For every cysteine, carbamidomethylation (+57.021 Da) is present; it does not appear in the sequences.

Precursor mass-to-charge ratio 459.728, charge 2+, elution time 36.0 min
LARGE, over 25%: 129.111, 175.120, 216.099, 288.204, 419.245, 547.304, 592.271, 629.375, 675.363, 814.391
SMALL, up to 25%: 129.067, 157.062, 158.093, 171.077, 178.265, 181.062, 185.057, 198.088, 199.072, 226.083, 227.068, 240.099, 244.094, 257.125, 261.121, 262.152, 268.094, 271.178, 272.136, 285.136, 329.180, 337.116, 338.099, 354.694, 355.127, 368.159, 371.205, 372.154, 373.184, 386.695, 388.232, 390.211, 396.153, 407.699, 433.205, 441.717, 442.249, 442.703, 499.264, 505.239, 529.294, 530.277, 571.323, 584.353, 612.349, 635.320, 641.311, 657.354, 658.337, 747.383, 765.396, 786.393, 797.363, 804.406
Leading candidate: NEQQMLR (confidence 99%)
Formula: C36H63N13O13S; Monoisotopic mass: 917.4389 Da; Matched intensity: 44%; Backbone bonds with an ion: 6 of 6; From protein: Hypothetical conserved protein (RHE_CH03513, Q2K4G7); Protein's organism: Rhizobium etli; Precursor neutral mass: 917.441 Da
What each peak is: {"158.093": "y1-NH3", "175.120": "y1", "216.099": "a2", "226.083": "b2-H2O", "227.068": "b2-NH3", "244.094": "b2", "257.125": "internal QQ", "271.178": "y2-NH3", "288.204": "y2", "355.127": "b3-NH3", "372.154": "b3", "419.245": "y3", "529.294": "y4-H2O", "530.277": "y4-NH3", "547.304": "y4", "658.337": "y5-NH3", "675.363": "y5", "786.393": "y6-H2O", "804.406": "y6"}

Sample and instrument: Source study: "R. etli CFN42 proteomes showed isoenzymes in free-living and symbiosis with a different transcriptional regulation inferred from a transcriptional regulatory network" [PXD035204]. This sample is of Rhizobium etli CFN 42 origin. Sample conditions: strain: CFN42; material: bacteroids from root nodules; setting: symbiosis with Phaseolus vulgaris; time: 18 days post-inoculation. Protease for the digest: trypsin. Instrument: LTQ, HCD.